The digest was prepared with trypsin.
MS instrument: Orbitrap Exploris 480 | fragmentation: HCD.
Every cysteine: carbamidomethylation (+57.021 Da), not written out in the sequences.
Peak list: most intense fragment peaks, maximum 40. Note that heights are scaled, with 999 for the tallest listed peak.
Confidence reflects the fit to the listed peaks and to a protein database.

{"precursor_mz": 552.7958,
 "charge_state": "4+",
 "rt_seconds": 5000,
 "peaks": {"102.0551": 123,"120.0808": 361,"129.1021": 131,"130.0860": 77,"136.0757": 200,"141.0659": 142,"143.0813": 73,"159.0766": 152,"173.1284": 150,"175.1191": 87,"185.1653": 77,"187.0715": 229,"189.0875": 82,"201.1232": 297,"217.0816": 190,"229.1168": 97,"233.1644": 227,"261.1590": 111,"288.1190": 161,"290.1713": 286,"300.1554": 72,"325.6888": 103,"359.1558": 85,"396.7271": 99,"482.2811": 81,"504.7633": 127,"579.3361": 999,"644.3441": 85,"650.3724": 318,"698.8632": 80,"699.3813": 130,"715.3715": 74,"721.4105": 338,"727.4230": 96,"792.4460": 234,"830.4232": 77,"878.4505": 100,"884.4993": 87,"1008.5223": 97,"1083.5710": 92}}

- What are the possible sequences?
  ADLSSLKDLGTVSEAAAPAHVR (0.99)

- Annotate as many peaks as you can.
  175.1191	y1
482.2811	y4
579.3361	y5
290.1713	y5 2+
650.3724	y6
325.6888	y6 2+
721.4105	y7
792.4460	y8
396.7271	y8 2+
1008.5223	y10
504.7633	y10 2+
187.0715	b2
300.1554	b3
830.4232	b8
644.3441	b13 2+
1083.5710	b11-H2O
159.0766	a2
143.0813	internal AA
173.1284	internal LS-CO
189.0875	internal SE-CO
201.1232	internal LS
217.0816	internal SE
229.1168	internal DL
288.1190	internal SEA
359.1558	internal SEAA
102.0551	imm E

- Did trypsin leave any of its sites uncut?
  missed=1; after K7.

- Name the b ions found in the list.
  b2, b3, b8 and b13.

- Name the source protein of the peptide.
  Small ribosomal subunit protein uS9 (rpsI, Q1MIP3, Rhizobium johnstonii), residues 2 to 23.

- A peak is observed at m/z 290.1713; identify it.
  Ion: y5 2+. m/z: 290.1713. Corresponds to the last 5 residues (PAHVR), charge 2+.